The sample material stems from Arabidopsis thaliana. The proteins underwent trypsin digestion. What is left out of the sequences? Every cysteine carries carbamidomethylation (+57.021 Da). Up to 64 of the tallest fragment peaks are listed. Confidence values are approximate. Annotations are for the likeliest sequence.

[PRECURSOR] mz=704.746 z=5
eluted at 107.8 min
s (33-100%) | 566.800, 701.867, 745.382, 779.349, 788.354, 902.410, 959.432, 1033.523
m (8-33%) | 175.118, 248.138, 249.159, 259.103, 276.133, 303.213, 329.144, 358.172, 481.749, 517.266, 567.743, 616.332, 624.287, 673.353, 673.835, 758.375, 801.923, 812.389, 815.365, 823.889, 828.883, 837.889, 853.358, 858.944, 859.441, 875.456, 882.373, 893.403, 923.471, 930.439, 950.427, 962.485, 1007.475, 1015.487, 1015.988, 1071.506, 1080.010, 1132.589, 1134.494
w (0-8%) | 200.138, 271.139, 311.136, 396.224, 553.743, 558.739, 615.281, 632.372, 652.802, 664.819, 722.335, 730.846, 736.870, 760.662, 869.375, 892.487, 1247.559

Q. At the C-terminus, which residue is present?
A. Arginine [R].

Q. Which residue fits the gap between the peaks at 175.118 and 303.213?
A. The gap comes to 128.095. The residue that fits is lysine (K), residue mass 128.095.

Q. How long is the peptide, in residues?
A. The peptide has 33 residues.

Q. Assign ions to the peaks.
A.
175.118: y1
303.213: y2
632.372: y5
875.456: y7
962.485: y8
481.749: y8²⁺
1033.523: y9
517.266: y9²⁺
1132.589: y10
566.800: y10²⁺
616.332: y11²⁺
673.353: y12²⁺
701.867: y13²⁺
745.382: y14²⁺
801.923: y15²⁺
858.944: y16²⁺
923.471: y17²⁺
758.375: y21³⁺
329.144: b4
567.743: b11²⁺
1247.559: b12
624.287: b12²⁺
730.846: b14²⁺
788.354: b15²⁺
837.889: b16²⁺
902.410: b17²⁺
959.432: b18²⁺
736.870: y14-NH3²⁺
311.136: b4-H2O
558.739: b11-H2O²⁺
615.281: b12-H2O²⁺
664.819: b13-H2O²⁺
722.335: b14-NH3²⁺
779.349: b15-H2O²⁺
828.883: b16-H2O²⁺
893.403: b17-H2O²⁺
950.427: b18-H2O²⁺
259.103: SGN internal
271.139: GNV internal
358.172: SGNV internal
859.441: y16²⁺ 13C

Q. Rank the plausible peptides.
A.
1. EAAGISHEDSHIVNDVENISGNVVASNETLDKR (0.99)

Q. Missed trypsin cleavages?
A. Missed cleavages: 1; C-terminal to K32.

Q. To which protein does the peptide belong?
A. Protein kinase domain-containing protein (At1g16270, A0A5S9UQU0), residues 636 to 668; the same sequence is also encoded elsewhere (other genes: 2).